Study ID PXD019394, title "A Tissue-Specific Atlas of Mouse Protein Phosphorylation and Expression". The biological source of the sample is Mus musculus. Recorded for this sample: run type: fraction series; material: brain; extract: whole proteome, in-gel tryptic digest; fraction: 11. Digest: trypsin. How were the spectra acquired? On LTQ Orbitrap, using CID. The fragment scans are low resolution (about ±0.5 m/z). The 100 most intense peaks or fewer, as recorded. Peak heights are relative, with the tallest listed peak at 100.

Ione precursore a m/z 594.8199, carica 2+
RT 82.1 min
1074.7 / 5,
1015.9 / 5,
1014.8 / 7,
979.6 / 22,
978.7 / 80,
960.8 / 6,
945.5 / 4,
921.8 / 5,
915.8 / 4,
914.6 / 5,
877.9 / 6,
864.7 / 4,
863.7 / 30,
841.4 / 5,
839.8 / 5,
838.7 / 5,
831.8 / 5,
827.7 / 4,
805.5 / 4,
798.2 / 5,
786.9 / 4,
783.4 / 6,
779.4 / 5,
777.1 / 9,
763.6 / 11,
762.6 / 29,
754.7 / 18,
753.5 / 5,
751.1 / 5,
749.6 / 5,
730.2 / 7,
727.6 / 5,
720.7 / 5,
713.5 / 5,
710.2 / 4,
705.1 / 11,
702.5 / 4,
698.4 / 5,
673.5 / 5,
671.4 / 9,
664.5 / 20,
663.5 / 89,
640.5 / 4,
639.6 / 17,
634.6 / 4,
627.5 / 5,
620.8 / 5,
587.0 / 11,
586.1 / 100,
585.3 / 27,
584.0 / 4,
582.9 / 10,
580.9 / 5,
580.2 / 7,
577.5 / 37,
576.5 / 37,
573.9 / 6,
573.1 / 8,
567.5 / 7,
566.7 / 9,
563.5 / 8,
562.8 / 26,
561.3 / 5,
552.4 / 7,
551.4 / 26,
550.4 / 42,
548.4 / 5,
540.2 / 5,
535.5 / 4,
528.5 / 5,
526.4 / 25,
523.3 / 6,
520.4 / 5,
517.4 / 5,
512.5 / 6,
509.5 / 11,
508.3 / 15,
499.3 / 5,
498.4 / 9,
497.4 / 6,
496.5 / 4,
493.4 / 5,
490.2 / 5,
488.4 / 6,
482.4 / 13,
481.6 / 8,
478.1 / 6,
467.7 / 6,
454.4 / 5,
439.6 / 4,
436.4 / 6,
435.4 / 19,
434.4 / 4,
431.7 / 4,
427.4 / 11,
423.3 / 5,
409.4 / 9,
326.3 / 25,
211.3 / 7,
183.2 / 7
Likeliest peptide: PLDTVLDM(+15.99)LR (99%)
Molecular formula: C51H89N13O17S; Monoisotopic mass: 1187.6220 Da; Bonds covered: 7 of 9; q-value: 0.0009; Termini: one end was not made by the enzyme
Ions assigned:
m/z 435.4: y3
m/z 550.4: y4
m/z 663.5: y5
m/z 762.6: y6
m/z 863.7: y7
m/z 978.7: y8
m/z 211.3: b2
m/z 326.3: b3
m/z 427.4: b4
m/z 526.4: b5
m/z 639.6: b6
m/z 754.7: b7
m/z 1014.8: b9
m/z 1074.7: y9-NH3
m/z 409.4: b4-H2O
m/z 508.3: b5-H2O
m/z 183.2: a2
m/z 586.1: p-H2O 2+
m/z 436.4: y3 iso1
m/z 640.5: b6 iso1
m/z 664.5: y5 iso1
m/z 763.6: y6 iso1
m/z 864.7: y7 iso1
m/z 979.6: y8 iso1
m/z 1015.9: b9 iso1